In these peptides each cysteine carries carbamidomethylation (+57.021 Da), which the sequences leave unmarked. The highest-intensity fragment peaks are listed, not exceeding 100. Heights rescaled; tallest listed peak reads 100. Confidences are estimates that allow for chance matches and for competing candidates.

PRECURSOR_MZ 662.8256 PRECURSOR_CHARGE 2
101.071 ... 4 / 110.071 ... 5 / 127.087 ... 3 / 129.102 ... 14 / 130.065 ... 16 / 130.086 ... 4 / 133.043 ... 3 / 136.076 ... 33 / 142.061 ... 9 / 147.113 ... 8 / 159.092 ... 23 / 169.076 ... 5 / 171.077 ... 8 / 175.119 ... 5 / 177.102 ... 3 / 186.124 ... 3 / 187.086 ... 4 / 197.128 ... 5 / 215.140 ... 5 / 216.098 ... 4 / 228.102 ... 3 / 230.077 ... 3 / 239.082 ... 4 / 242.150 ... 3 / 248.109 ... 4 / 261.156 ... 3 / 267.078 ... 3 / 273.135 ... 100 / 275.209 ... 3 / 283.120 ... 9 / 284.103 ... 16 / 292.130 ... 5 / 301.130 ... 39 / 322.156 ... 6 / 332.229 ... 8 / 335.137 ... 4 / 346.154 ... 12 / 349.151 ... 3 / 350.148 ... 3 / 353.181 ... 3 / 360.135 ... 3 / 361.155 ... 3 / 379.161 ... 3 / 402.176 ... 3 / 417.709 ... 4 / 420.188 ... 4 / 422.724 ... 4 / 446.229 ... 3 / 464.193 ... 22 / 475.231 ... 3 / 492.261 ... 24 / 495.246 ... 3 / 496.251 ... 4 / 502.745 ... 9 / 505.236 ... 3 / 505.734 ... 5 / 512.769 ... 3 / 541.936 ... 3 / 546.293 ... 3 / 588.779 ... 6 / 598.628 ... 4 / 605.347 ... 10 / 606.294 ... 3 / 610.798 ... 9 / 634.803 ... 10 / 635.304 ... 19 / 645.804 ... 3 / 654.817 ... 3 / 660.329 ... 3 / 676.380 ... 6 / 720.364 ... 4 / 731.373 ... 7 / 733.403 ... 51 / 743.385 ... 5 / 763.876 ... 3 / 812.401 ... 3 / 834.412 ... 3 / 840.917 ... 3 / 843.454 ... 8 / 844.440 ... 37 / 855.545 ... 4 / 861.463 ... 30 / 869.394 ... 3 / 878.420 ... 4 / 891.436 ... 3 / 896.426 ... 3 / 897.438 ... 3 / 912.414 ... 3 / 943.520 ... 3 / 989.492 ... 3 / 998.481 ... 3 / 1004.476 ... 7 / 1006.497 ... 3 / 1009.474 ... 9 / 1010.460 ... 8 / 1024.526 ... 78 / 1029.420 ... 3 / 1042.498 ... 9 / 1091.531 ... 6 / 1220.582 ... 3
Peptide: NWYQGAICGKK
Conf.: 0.99
Modified residues: only the fixed ones
Formula: C59H89N17O16S
Precursor error: -2.1 ppm
Explained intensity: 64%
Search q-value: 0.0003
From protein: Periostin (Postn, Q62009)
Residues: 64-74
Residues whose order the peaks leave open: N1-W2
Peak identities: 273.135 a2, 1024.526 y9, 733.403 y7, 301.130 b2, 844.440 y8-NH3, 136.076 imm Y, 861.463 y8, 492.261 y4, 159.092 imm W, 464.193 b3, 284.103 b2-NH3, 129.102 y1-H2O, 346.154 int(CGK), 605.347 y5, 283.120 b2-H2O, 332.229 y3, 147.113 y1, 676.380 y6, 322.156 int(WY-CO), 292.130 int(YQ), 101.071 imm Q, 420.188 int(YQGA), 422.724 y8-NH3^2+, 130.086 y1-NH3, 512.769 y9^2+, 186.124 int(GK), 475.231 y4-NH3, 350.148 int(WY), 133.043 imm C(cam), 349.151 int(YQG), 275.209 y2, 242.150 int(GAI)

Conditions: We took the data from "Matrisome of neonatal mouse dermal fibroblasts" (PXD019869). Organism(s): Mus musculus. The study compares the protein composition of extracellular matrices deposited in vitro by neonatal mouse dermal fibroblasts from wild-type, Spag17 heterozygous and Spag17 knockout mice. Cell-derived matrices were decellularized and analysed by label-free LC-MS/MS proteomics. Fibroblast-derived ECM decellularized (Triton X-100, ammonium hydroxide), solubilized in 8 M urea/DTT, deglycosylated, Lys-C/trypsin digested; nanoLC C18 120-min gradient, Orbitrap Velos Pro, data-dependent top-10 HCD. Conditions of this sample: material: extracellular matrix deposited by neonatal dermal fibroblasts; genotype: wild type; extract: decellularized matrix, urea solubilized, deglycosylated, Lys-C/trypsin digest. Digested with trypsin. Spectrometer: LTQ Orbitrap Velos.